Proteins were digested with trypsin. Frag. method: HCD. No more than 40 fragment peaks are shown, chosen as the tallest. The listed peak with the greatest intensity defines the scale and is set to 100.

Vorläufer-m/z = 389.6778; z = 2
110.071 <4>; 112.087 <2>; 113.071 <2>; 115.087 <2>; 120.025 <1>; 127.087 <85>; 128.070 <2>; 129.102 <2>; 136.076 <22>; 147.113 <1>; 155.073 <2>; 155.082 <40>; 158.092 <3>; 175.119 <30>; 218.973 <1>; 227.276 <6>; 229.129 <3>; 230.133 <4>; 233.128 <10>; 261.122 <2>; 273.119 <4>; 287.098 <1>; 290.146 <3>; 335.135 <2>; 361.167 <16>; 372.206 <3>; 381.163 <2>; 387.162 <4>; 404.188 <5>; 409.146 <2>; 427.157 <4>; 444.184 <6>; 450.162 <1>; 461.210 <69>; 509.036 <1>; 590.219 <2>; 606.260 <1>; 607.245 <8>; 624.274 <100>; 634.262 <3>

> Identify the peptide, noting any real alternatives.
GPYGNDR (0.99)

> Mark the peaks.
Imm-R-NH3 112.087; a2 127.087; Imm-Y 136.076; b2 155.082; y1-NH3 158.092; y1 175.119; internal PY-CO 233.128; internal PY 261.122; y2-NH3 273.119; internal GND 287.098; y2 290.146; internal YGN 335.135; y6++ 361.167; precursor-NH3++ 381.163; y3-NH3 387.162; y3 404.188; y4-NH3 444.184; internal YGND 450.162; y4 461.210; y5-H2O 606.260; y5-NH3 607.245; y5 624.274

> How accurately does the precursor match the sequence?
+0.6 ppm, based on a calculated m/z of 389.6776.

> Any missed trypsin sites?
Missed sites: 0.